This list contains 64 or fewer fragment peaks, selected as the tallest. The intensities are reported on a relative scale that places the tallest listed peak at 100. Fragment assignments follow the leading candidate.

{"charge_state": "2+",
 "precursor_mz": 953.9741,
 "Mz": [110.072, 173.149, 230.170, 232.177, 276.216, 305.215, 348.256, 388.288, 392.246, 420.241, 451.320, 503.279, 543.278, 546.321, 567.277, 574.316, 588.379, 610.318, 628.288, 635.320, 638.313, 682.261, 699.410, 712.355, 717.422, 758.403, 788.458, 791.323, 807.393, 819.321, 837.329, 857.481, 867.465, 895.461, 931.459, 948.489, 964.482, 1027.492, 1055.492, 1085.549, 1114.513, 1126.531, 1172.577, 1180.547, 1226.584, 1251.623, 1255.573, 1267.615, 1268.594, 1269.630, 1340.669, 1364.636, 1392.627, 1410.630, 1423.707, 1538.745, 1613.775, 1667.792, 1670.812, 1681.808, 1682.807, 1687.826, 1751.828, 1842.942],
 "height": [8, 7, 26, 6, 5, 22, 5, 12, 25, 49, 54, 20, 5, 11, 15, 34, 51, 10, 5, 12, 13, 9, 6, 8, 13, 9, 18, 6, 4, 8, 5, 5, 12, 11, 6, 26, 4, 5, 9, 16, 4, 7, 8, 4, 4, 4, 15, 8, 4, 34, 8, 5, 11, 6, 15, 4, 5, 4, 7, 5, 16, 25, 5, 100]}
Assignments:
451.32  y1 +K(+304.21)
588.38  y2 +H
717.42  y3 +E
788.46  y4 +A
948.49  y5 +C(+57.02)
1085.55  y6 +H
543.28  y6(2+)
1172.58  y7 +S
1269.63  y8 +P
635.32  y8(2+)
1340.67  y9 +A
420.24  b1 +(+304.21)-D
567.28  b2 +M(+15.99)
638.31  b3 +A
699.41  y3-H2O
931.46  y5-NH3
1251.62  y8-H2O
1423.71  y10-CH4SO
503.28  b2-CH4SO
574.32  b3-CH4SO
758.40  b5-CH4SO
895.46  b6-CH4SO
1055.49  b7-CH4SO
1126.53  b8-CH4SO
1255.57  b9-CH4SO
1392.63  b10-CH4SO
392.25  a1
610.32  a3
682.26  int. PSHC(+57.02)AE
110.07  imm H
305.22  tag ion
First choice: (+304.21)-DM(+15.99)APSHC(+57.02)AEHK(+304.21) [99%]
Elemental formula: C67[13C]14H129N19[15N]4O25S2; Bond coverage: 10 of 10; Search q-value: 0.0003; From protein: GDH/6PGL endoplasmic bifunctional protein (H6PD, O95479); Species: Homo sapiens

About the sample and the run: The sample originates from Homo sapiens. The study profiled the effects of 46 drugs and 8 tool compounds with different levels of liver-injury concern on the secretome of HepaRG hepatocyte-like cells, using TMT-based proteomics. Intracellular thermal proteome profiling was used to link dysregulated mechanisms to extracellular markers. The sample: strain: HepaRG. Proteolytic enzyme: trypsin.